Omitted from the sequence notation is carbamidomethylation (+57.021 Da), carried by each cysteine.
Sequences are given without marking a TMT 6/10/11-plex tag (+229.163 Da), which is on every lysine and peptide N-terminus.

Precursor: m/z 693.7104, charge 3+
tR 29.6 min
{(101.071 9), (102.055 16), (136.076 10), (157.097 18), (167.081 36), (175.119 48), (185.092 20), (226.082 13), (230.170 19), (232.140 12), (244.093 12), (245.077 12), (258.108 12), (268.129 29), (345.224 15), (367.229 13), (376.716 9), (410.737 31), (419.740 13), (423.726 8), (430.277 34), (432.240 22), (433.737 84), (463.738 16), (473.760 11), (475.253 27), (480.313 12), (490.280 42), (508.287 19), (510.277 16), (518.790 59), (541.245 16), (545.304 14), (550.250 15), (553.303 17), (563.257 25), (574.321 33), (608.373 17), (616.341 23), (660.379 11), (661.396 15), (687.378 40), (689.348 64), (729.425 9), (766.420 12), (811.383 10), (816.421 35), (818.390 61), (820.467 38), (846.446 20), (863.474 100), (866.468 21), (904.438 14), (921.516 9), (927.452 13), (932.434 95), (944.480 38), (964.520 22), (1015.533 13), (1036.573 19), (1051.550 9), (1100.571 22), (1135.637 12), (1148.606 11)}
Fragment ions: 175.119 y1; 430.277 y4; 545.304 y5; 616.341 y6; 687.378 y7; 816.421 y8; 944.480 y9; 1100.571 y11; 367.229 b1; 480.313 b2; 608.373 b3; 376.716 b5++; 866.468 b6; 433.737 b6++; 490.280 b7++; 1036.573 b8; 518.790 b8++; 1135.637 b9; 927.452 y9-NH3; 463.738 y9-H2O++; 510.277 b8-NH3++; 258.108 internal AAD; 101.071 immonium Q; 102.055 immonium E; 230.170 whole tag
Likeliest peptide: HLQSGNLGVQEAADAALR - 0.99
Modified residues: only the fixed ones | Theoretical neutral mass: 2078.1072 Da | Intensity explained: 41% | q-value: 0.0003 | From protein: HEAT repeat domain-containing protein (DQK91_12870, A0A6P1ZFV3) | Residues: 41-58 | Organism: Oceanidesulfovibrio marinus | Observed mass: 2078.109 Da | Residues whose order the peaks leave open: S4-G5, A15-L17

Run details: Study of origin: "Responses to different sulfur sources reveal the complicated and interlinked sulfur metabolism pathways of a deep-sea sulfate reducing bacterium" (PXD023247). Organism(s): Oceanidesulfovibrio marinus. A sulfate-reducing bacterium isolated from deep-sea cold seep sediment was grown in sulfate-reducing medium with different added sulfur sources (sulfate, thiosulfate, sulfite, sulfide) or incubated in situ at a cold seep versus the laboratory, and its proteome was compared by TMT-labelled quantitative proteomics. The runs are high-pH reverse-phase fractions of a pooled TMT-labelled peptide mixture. Digestion of the proteins employed trypsin. Spectra were acquired by HCD fragmentation; the instrument was Q Exactive Plus.